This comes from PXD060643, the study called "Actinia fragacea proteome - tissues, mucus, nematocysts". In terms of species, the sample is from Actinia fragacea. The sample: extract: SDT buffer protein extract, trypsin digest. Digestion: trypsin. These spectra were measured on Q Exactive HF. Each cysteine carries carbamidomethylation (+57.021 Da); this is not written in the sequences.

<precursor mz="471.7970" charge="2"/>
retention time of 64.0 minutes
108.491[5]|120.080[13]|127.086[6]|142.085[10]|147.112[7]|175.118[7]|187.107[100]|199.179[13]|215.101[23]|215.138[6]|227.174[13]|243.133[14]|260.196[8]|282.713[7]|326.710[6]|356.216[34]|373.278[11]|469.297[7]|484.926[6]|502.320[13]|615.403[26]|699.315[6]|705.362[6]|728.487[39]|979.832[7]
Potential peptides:
1. DVIIELLK - uncertain, 50%
2. DVILELLK - uncertain, 50%
Assignments for the first candidate: y1 at 147.112; a2 at 187.107; internal-II-CO at 199.179; b2 at 215.101; internal-IE-CO at 215.138; internal-II at 227.174; internal-IE at 243.133; y2 at 260.196; internal-IIE at 356.216; y3 at 373.278; internal-IIEL at 469.297; y4 at 502.320; y5 at 615.403; y6 at 728.487